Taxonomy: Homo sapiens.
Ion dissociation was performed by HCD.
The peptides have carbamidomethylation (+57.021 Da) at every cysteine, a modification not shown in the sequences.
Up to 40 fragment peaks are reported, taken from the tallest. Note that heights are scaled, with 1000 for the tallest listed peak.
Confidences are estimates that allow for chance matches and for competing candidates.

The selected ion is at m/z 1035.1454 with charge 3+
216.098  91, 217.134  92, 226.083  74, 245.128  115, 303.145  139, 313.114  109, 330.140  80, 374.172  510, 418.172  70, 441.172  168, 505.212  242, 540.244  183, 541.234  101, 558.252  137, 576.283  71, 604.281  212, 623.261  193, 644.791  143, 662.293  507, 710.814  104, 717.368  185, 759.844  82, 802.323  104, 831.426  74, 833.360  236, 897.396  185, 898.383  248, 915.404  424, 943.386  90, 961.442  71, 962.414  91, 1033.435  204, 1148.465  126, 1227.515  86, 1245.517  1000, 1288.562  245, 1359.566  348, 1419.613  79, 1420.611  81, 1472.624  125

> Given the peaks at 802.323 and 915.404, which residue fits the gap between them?
The distance between the peaks is 113.081, which fits the residue mass of leucine or isoleucine (L/I), 113.084.

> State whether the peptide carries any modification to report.
No modification to report.

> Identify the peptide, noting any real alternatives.
ENSQVEDIPFEMVLLNPDAEGNPFDHF
Conf.: almost certain, 99%

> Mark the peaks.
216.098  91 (a2), 217.134  92 (int. PF-CO), 226.083  74 (b2-H2O), 245.128  115 (int. PF), 303.145  139 (y2), 313.114  109 (b3-H2O), 330.140  80 (int. NSQ), 374.172  510 (int. PFE), 418.172  70 (y3), 441.172  168 (b4-H2O), 505.212  242 (int. PFEM), 540.244  183 (b5-H2O), 541.234  101 (unassigned), 558.252  137 (b5), 576.283  71 (unassigned), 604.281  212 (int. PFEMV), 623.261  193 (y11^2), 644.791  143 (unassigned), 662.293  507 (y5), 710.814  104 (unassigned), 717.368  185 (int. PFEMVL), 759.844  82 (unassigned), 802.323  104 (b7), 831.426  74 (unassigned), 833.360  236 (y7), 897.396  185 (b8-H2O), 898.383  248 (b8-NH3), 915.404  424 (b8), 943.386  90 (unassigned), 961.442  71 (unassigned), 962.414  91 (unassigned), 1033.435  204 (y9), 1148.465  126 (y10), 1227.515  86 (y11-H2O), 1245.517  1000 (y11), 1288.562  245 (b11), 1359.566  348 (y12), 1419.613  79 (b12), 1420.611  81 (b12 isotope), 1472.624  125 (unassigned)

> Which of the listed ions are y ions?
y2, y3, y5, y7, y9, y10, y11 and y12.

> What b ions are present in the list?
b5, b7, b8, b11 and b12.

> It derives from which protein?
Integral membrane protein GPR180 (GPR180, Q86V85), residues 137 to 163.